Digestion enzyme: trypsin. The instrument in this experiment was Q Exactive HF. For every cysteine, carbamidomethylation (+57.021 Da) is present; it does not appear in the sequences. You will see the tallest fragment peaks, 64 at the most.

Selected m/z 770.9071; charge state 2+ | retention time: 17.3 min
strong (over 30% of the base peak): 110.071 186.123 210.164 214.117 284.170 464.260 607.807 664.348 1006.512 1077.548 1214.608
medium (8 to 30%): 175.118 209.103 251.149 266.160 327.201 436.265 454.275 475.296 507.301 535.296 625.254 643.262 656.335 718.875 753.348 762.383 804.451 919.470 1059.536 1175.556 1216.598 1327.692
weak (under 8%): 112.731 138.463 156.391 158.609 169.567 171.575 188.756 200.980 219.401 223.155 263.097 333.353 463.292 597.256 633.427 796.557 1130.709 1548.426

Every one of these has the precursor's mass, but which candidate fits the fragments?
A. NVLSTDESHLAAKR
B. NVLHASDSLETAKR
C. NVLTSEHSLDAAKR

Candidate B: NVLHASDSLETAKR. Matched b and y ions per candidate: 7 for A, 13 for B and 7 for C.

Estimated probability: 99%
Interpreted peaks:
| m/z | ion |
|---|---|
| 175.118 | y(1) |
| 475.296 | y(4) |
| 804.451 | y(7) |
| 1006.512 | y(9) |
| 1077.548 | y(10) |
| 1214.608 | y(11) |
| 607.807 | y(11)++ |
| 1327.692 | y(12) |
| 664.348 | y(12)++ |
| 214.117 | b(2) |
| 327.201 | b(3) |
| 464.260 | b(4) |
| 535.296 | b(5) |
| 1059.536 | y(10)-H2O |
| 186.123 | a(2) |
| 436.265 | a(4) |
| 507.301 | a(5) |
| 209.103 | int HA |
| 223.155 | int LH-CO |
| 251.149 | int LH |
| 110.071 | immonium H |